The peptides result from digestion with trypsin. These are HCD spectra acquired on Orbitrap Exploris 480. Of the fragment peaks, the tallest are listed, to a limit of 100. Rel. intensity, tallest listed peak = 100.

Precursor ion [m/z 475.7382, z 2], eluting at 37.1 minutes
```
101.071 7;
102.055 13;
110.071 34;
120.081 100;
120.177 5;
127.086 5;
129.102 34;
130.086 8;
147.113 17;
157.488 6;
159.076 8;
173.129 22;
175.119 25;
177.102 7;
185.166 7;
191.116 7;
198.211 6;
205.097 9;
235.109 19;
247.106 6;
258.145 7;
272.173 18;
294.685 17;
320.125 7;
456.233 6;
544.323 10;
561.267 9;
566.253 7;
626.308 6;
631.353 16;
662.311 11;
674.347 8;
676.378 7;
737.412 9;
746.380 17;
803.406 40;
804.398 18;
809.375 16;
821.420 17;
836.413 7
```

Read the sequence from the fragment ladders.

Given a precursor m/z of 475.7382 and a charge of 2+, the neutral mass equals 949.462 Da.

The y series goes from the C-terminus, and its starting value is water plus a proton (19.018):
y1 175.119: +156.101 = R
y 544.323: +369.204 = a stretch of undetermined residues
y 631.353: +87.030 = S
y 746.380: +115.027 = D
y 803.406: +57.026 = G
Step from the final y ion to the whole peptide (MH+): 147.06 = F

b series from the N-terminal end, starting value H+ (1.007):
b2 205.097: +204.090 = tentatively F + G, order unknown
b3 320.125: +115.028 = D

From these steps alone: FGDS[gap 369.204]R.

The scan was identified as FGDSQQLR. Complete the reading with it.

QQL weighs 369.201, for the gap of 369.204.
Calculated mass 949.462 Da; observed 949.462 Da.

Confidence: 99%
Matched peaks:
m/z 120.081: immonium F
m/z 803.406: y7
m/z 175.119: y1
m/z 746.380: y6
m/z 631.353: y5
m/z 544.323: y4
m/z 205.097: b2
m/z 177.102: a2
m/z 320.125: b3
m/z 101.071: immonium Q